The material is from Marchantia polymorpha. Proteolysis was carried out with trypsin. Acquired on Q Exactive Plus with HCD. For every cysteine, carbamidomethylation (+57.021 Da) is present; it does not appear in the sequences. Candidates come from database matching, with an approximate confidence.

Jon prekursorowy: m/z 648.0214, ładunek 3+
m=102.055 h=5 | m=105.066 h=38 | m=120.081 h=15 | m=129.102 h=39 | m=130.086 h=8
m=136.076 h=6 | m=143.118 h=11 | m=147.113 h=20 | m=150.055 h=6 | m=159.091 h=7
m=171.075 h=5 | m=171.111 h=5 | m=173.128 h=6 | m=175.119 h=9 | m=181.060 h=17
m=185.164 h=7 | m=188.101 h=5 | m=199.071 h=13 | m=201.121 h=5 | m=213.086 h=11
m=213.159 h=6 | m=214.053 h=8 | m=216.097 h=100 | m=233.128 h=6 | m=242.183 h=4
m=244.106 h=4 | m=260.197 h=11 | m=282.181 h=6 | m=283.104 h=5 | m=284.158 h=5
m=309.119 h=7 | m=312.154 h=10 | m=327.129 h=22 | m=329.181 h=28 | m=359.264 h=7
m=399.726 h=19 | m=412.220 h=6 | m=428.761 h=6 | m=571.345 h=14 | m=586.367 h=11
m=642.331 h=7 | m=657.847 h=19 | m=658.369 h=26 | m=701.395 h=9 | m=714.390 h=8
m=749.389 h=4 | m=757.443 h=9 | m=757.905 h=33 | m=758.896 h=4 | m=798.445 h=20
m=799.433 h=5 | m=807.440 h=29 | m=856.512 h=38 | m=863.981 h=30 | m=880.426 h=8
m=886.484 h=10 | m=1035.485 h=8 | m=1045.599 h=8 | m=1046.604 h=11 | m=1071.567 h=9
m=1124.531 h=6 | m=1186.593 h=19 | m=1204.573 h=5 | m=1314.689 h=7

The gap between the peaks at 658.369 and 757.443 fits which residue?
For a gap of 99.074, the match is valine (V), with residue mass 99.068.

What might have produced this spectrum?
SQLVSIKDGQEVSPDVIK
ID confidence: firm

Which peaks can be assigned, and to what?
102.055  immonium E
129.102  y1-H2O
130.086  y1-NH3
147.113  y1
173.128  int SI-CO
185.164  int LV-CO
188.101  a2
199.071  b2-NH3
201.121  int SI
213.086  int PD
213.159  int LV
216.097  b2
260.197  y2
284.158  int VSP
312.154  b3-NH3
329.181  b3
359.264  y3
571.345  y5
657.847  y12^2
658.369  y6
714.390  y13^2
749.389  y14-NH3^2
757.443  y7
757.905  y14^2
807.440  y15^2
863.981  y16^2
886.484  y8
1071.567  y10
1186.593  y11
1314.689  y12

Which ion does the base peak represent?
m/z 216.097: b2, the first 2 residues (SQ), charge 1+.

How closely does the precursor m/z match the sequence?
Error in ppm: +0.3 (calculated m/z 648.0212).

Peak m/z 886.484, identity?
The identity of the m/z 886.484 peak is y8: the last 8 residues (EVSPDVIK), charge 1+.